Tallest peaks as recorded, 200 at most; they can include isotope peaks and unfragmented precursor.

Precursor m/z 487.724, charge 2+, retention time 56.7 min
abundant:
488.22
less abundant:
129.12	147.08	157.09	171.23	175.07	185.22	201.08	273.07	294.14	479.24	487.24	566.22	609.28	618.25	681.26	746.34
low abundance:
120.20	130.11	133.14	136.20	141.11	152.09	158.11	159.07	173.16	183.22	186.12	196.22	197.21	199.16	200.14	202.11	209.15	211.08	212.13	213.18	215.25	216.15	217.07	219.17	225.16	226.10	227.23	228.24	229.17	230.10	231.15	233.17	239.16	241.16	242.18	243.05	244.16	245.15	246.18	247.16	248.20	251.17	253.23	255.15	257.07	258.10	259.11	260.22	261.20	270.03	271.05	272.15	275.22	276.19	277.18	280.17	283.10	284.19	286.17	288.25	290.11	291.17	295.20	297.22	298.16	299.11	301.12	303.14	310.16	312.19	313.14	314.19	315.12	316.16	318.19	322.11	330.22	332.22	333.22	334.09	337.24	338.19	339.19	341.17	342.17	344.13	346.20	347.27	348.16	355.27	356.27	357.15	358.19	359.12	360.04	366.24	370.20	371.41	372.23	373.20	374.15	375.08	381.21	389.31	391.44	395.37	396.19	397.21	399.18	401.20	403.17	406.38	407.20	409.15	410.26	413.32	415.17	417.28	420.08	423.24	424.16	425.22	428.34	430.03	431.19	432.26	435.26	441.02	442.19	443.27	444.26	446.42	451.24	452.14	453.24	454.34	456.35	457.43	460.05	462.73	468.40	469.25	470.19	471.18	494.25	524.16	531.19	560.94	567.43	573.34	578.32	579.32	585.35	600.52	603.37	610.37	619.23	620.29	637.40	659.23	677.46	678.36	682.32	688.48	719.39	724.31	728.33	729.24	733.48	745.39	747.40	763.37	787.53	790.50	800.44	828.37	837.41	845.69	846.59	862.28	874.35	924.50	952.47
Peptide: [Acetyl]-SVHM[Oxidation]PAM[Oxidation]K, 80%
Neutral mass: 973.433 Da
Peak assignments:
- a2, 201.08
- b6, 681.26
- y6, 746.34
- y2, 294.14
- y1, 147.08
- y1-H2O, 129.12
- y5, 609.28
- b2, 229.17
- y2-H2O, 276.19
- b6+i, 682.32
- y6+i, 747.40
- b3, 366.24
- b2-H2O, 211.08
- a3, 338.19
- y5+i, 610.37

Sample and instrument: The origin of the sample is Homo sapiens. Digested with trypsin. These are HCD spectra acquired on Q Exactive HF. MS2 resolution: low (0.5 m/z tolerance).